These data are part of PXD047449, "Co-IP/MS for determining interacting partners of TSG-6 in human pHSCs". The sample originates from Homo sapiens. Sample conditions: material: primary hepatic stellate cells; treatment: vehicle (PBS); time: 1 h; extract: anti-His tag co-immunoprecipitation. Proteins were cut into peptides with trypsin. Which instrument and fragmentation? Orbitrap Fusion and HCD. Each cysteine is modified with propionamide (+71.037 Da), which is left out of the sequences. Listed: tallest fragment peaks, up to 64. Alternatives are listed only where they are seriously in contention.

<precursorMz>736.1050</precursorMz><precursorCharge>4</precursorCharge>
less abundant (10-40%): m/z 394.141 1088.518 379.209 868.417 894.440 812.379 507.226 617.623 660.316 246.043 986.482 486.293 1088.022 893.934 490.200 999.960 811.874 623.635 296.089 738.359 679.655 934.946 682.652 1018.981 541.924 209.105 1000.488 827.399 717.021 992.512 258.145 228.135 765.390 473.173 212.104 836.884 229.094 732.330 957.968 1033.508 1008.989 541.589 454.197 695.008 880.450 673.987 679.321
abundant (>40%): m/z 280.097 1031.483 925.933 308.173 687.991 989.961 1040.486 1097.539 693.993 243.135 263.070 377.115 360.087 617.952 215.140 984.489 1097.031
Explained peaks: [(280.097, "y2"), (394.141, "y3"), (507.226, "y4"), (308.173, "b3"), (379.209, "b4"), (765.390, "b7"), (992.512, "b9"), (738.359, "b13^2"), (811.874, "b14^2"), (541.589, "b14^3"), (868.417, "b15^2"), (925.933, "b16^2"), (617.623, "b16^3"), (989.961, "b17^2"), (660.316, "b17^3"), (1040.486, "b18^2"), (693.993, "b18^3"), (1097.031, "b19^2"), (263.070, "y2-NH3"), (377.115, "y3-NH3"), (490.200, "y4-NH3"), (732.330, "y6-NH3"), (1031.483, "b18-H2O^2"), (1088.022, "b19-H2O^2"), (1088.518, "b19-NH3^2"), (209.105, "int. AH"), (215.140, "int. TL"), (228.135, "int. NL"), (229.094, "int. NN"), (243.135, "int. LE"), (258.145, "int. KE"), (541.924, "b14^3 M+1"), (617.952, "b16^3 M+1"), (812.379, "b14^2 M+1"), (1097.539, "b19^2 M+1")]
Top candidate: VAHAKEENLSMHQM(ox)LDQTLLELNNM(ox)
Chance of being right: 85%
Competing matches: VAHAKEENLSM(ox)HQMLDQTLLELNNM(ox), probability 10%
Positional isomers that this scan does not fully resolve.
Chemical formula: C122H201N35O43S3
Precursor mass error: +4.4 ppm
Explained intensity: 67%
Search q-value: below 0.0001
Precursor neutral mass: 2940.391 Da
Residues the ladder does not order: V1-H3, K5-E7, N8-L9, S10-Q13, L20-E21, N24-M25